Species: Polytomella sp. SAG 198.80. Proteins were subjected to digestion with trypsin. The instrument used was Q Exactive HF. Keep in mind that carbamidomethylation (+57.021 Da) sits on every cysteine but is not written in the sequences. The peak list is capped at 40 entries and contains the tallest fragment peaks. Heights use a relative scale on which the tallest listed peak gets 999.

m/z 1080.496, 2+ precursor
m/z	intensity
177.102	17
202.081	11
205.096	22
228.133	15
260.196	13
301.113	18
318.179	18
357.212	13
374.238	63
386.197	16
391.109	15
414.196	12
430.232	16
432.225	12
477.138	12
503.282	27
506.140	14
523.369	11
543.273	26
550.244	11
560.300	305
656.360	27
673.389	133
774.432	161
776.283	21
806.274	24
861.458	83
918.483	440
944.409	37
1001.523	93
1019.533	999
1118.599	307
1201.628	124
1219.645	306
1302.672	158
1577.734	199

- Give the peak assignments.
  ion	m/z
y2 +LK	260.196
y3 +N	374.238
y4 +E	503.282
y5 +G	560.300
y6 +I	673.389
y7 +T	774.432
y8 +S	861.458
y9 +G	918.483
y10 +T	1019.533
y11 +V	1118.599
y12 +T	1219.645
b2 +GF	205.096
b3 +I	318.179
b4 +N	432.225
y3-NH3	357.212
y5-NH3	543.273
y6-NH3	656.360
y10-H2O	1001.523
y12-H2O	1201.628
y15-CH4SO	1577.734
a2	177.102
internal NS	202.081
internal IN	228.133
internal GEN	301.113
internal IGEN	414.196
internal NSDC	477.138

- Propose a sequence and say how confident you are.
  {"GFINSDCM(+15.99)TVTGSTIGENLK": 0.99}

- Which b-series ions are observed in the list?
  b2, b3 and b4.

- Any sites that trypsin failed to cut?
  No, none.